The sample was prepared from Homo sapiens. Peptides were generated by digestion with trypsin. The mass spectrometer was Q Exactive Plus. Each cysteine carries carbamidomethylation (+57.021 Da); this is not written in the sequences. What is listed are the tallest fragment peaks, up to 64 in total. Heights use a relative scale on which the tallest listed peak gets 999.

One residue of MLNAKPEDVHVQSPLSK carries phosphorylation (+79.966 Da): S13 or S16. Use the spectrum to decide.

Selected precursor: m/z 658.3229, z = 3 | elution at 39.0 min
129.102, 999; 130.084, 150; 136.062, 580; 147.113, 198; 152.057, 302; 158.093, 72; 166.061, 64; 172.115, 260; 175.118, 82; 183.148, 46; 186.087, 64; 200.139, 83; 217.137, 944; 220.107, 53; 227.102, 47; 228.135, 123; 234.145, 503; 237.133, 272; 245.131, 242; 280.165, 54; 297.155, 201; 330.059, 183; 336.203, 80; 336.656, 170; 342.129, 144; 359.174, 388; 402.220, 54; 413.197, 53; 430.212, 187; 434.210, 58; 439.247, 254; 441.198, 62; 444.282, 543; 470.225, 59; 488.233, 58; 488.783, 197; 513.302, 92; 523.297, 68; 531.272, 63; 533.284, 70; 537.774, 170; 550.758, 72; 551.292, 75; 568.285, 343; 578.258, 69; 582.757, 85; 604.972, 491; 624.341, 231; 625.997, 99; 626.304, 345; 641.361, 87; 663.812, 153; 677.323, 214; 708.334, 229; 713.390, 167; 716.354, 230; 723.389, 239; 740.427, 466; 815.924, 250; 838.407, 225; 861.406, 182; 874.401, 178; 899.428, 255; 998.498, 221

For y2 at 234.145 and y4 at 444.282, S13 gives a match and placement on S16 gives none. Site: S13. Peptide: MLNAKPEDVHVQS[+79.9663]PLSK.

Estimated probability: 0.99
Assigned peaks: {"129.102": "y1-H2O", "217.137": "a2", "444.282": "y4", "234.145": "y2", "740.427": "y7-H3PO4", "359.174": "b3", "568.285": "b10++", "237.133": "internal-VH", "899.428": "b8", "439.247": "y8-H3PO4++", "815.924": "y15-H3PO4++", "245.131": "b2", "723.389": "y13-H3PO4++", "716.354": "b13-H3PO4++", "708.334": "y12++", "838.407": "y7", "998.498": "b9", "677.323": "internal-PEDVHV", "147.113": "y1", "488.783": "y9-H3PO4++", "430.212": "b4", "861.406": "b15-H2O++", "537.774": "y9++", "342.129": "internal-PED", "228.135": "internal-LN", "513.302": "y5-H3PO4", "641.361": "y6-H3PO4", "200.139": "internal-AK", "336.203": "internal-VHV", "158.093": "internal-NA-CO", "578.258": "internal-PEDVH", "186.087": "internal-NA", "441.198": "internal-PEDV", "470.225": "internal-KPED", "488.233": "y8++", "227.102": "internal-PE"}